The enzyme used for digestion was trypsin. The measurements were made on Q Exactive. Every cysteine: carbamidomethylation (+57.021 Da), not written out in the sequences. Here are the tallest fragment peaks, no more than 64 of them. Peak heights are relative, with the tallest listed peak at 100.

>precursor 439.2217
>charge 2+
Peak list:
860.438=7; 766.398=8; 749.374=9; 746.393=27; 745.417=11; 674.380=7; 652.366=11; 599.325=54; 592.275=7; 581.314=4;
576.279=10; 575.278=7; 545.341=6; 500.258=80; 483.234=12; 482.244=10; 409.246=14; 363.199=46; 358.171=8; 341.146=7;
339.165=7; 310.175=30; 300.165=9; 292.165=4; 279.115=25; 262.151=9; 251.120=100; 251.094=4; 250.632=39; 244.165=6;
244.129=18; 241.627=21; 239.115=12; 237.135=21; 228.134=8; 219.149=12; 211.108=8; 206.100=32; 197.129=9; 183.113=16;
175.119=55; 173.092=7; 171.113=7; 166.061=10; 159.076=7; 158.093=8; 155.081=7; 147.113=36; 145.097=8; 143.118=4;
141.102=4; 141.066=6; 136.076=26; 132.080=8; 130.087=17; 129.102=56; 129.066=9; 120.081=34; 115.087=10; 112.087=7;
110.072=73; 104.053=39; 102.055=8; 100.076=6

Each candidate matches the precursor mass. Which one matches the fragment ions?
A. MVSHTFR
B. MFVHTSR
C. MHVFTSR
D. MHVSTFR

Option B. Matched b and y ion counts: 2 for A, 9 for B, 4 for C and 2 for D.

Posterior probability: 99%
Fragment assignments: M immonium 104.053, H immonium 110.072, R-NH3 immonium 112.087, F immonium 120.081, y1-NH3 158.093, y1 175.119, int VH 237.135, int HT 239.115, y4-H2O 2+ 241.627, y4 2+ 250.632, a2 251.120, y2 262.151, b2 279.115, y5 2+ 300.165, y3 363.199, y4-H2O 482.244, y4-NH3 483.234, y4 500.258, y5-H2O 581.314, y5 599.325, y6 746.393